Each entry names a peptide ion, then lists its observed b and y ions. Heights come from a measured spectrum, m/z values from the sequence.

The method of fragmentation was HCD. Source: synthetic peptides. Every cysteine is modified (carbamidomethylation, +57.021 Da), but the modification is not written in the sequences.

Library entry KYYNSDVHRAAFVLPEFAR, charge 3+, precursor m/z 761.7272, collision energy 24
619.320 250 y5
756.925 500 y13++
776.389 250 b13++
914.976 500 y16++
996.508 999 y17++
1078.040 749 y18++

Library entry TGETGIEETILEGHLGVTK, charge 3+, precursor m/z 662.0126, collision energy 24
147.113 140 y1
159.076 400 b2
248.160 90 y2
288.119 480 b3
389.167 150 b4
404.250 50 y4
446.188 70 b5
477.274 60 y9++
517.334 60 y5
559.272 60 b6
584.340 50 y11++
648.862 100 y12++
654.393 80 y6
711.415 170 y7
713.383 639 y13++
769.925 210 y14++
798.436 899 y15++
840.457 230 y8
848.959 999 y16++
913.481 320 y17++
918.405 50 b9
941.991 300 y18++
953.541 170 y9
1066.625 50 y10
1425.758 30 y13

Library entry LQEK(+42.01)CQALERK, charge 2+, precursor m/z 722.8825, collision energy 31
147.113 20 y1
242.150 509 b2
303.214 210 y2
371.193 120 b3
432.257 160 y3
537.790 170 y8++
541.298 80 b4
545.341 180 y4
602.311 310 y9++
616.378 250 y5
649.830 50 b10++
666.340 290 y10++
701.329 20 b5
744.436 260 y6
900.424 20 b7
904.467 659 y7
1074.572 430 y8
1203.615 999 y9
1331.674 40 y10

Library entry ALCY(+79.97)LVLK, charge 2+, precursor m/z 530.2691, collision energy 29
147.113 100 y1
185.128 160 b2
260.197 90 y2
345.159 40 b3
359.265 40 y3
438.208 320 y6++
472.349 40 y4
494.750 220 y7++
701.273 30 b5
715.379 220 y5
800.341 20 b6
875.410 999 y6
988.494 30 y7

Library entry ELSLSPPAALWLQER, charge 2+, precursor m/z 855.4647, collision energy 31
175.119 30 y1
243.134 70 b2
330.166 120 b3
432.220 30 y3
443.250 10 b4
530.282 30 b5
542.301 110 y9++
545.304 50 y4
590.827 849 y10++
627.335 10 b6
731.383 90 y5
844.468 60 y6
915.505 60 y7
986.542 60 y8
1083.595 260 y9
1180.647 999 y10
1267.679 330 y11
1380.763 40 y12
1467.795 50 y13

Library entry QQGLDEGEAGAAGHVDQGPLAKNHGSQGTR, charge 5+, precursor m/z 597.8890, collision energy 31
175.119 36 y1
257.124 60 b2
286.139 84 y8+++
314.146 12 b3
333.188 24 y3
371.683 60 y7++
422.562 72 y12+++
427.230 60 b4
428.705 72 y8++
441.569 24 y13+++
461.247 36 y4
492.752 60 y9++
528.271 120 y10++
542.257 132 b5
548.279 60 y5
584.813 48 y11++
601.307 108 y17+++
605.300 193 y6
620.314 241 y18+++
633.339 144 y12++
643.993 289 y19+++
661.850 132 y13++
667.672 193 y20+++
671.299 84 b6
686.679 999 y21+++
710.358 867 y22+++
710.679 891 b22+++
725.879 132 y14++
728.321 156 b7
742.359 144 y7
753.372 72 y23+++
772.379 217 y24+++
783.393 253 y15++
815.394 36 y25+++
832.927 229 y16++
853.736 12 y26+++
856.402 156 y8
857.364 193 b8
901.456 72 y17++
929.967 96 y18++
965.486 48 y19++
984.497 48 y9
1029.515 24 y21++
1055.534 24 y10